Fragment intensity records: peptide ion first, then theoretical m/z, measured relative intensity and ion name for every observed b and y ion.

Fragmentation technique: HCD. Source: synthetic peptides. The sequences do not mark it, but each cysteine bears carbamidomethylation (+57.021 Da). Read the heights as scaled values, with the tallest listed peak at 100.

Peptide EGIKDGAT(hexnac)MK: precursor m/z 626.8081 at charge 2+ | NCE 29
147.11 100 y1
187.07 39 b2
278.15 57 y2
300.16 27 b3
428.25 12 b4
477.23 15 y7++
533.78 6 y8++
543.28 47 b5
562.29 30 y9++
582.28 7 y3
600.30 5 b6
653.32 21 y4
671.34 53 b7
710.34 26 y5
825.37 43 y6
953.46 29 y7

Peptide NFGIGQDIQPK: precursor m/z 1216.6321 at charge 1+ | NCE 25
244.17 19 y2
319.14 11 b3
372.22 41 y3
432.22 12 b4
485.31 68 y4
600.34 31 y5
617.30 10 b6
732.33 37 b7
785.42 43 y7
845.42 44 b8
955.52 50 y9
973.47 100 b9
1102.59 22 y10

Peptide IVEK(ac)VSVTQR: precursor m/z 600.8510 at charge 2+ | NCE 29
175.12 4 y1
213.16 31 b2
303.18 5 y2
342.20 6 b3
404.23 24 y3
430.25 8 y7++
494.77 13 y8++
503.29 12 y4
512.31 19 b4
544.31 7 y9++
590.33 100 y5
611.38 6 b5
689.39 70 y6
859.50 33 y7
988.54 83 y8
1087.61 9 y9

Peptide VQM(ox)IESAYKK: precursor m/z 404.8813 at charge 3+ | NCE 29
147.11 36 y1
219.64 2 y3++
228.13 47 b2
255.16 5 y4++
275.21 39 y2
298.67 19 y5++
363.20 6 y6++
375.17 57 b3
419.74 12 y7++
438.27 44 y3
488.25 19 b4
493.25 23 y8++
509.31 31 y4
557.28 7 y9++
596.34 100 y5
617.30 5 b5
725.38 67 y6
838.47 29 y7
985.50 2 y8

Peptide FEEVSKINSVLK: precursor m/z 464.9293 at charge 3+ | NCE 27
147.11 17 y1
260.20 13 y2
277.12 44 b2
337.22 1 y6++
359.27 2 y3
401.26 6 y7++
406.16 7 b3
444.78 31 y8++
446.30 2 y4
494.31 30 y9++
505.23 3 b4
558.83 100 y10++
560.34 15 y5
592.26 1 b5
623.36 68 y11++
673.42 21 y6
801.52 7 y7
888.55 23 y8
987.62 3 y9
1034.52 1 b9